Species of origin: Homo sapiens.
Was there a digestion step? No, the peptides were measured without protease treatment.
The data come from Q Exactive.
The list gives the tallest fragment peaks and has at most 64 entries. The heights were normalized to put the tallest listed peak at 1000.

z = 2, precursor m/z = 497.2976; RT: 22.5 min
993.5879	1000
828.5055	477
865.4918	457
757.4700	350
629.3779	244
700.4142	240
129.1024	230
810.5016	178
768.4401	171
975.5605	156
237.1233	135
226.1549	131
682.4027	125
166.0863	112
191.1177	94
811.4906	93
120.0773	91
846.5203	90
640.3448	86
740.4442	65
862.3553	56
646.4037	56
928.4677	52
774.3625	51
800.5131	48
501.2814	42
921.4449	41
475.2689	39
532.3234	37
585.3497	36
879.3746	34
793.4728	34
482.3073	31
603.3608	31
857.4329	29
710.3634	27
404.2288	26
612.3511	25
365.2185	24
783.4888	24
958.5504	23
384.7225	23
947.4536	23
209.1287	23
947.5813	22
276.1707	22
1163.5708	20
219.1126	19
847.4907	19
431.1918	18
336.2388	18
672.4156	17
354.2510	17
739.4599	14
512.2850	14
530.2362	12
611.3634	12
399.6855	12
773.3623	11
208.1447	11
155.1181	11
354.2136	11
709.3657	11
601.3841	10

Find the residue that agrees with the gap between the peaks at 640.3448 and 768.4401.
Observed 128.0953, residue mass 128.0950, matched to lysine (K).

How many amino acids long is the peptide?
The peptide is 9 residues long.

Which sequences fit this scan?
KPKGAFKAF 99%

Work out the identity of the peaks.
* 993.59 = p
* 828.51 = b8
* 865.49 = y8
* 757.47 = b7
* 629.38 = b6
* 810.50 = b8-H2O
* 768.44 = y7
* 237.12 = y2
* 226.15 = b2
* 166.09 = y1
* 811.49 = b8-NH3
* 640.34 = y6
* 740.44 = b7-NH3
* 800.51 = a8
* 501.28 = internal PKGAF
* 482.31 = b5
* 404.23 = internal KGAF
* 612.35 = b6-NH3
* 365.22 = y3
* 384.72 = y7²⁺
* 209.13 = b2-NH3
* 276.17 = internal FK
* 219.11 = y2-H2O
* 336.24 = b3-H2O
* 354.25 = b3
* 739.46 = b7-H2O
* 512.29 = y4
* 611.36 = b6-H2O
* 208.14 = b2-H2O
* 354.21 = internal PKGA
* 601.38 = a6

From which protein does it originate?
NSFL1 cofactor p47 (NSFL1C, Q9UNZ2), residues 245 to 253.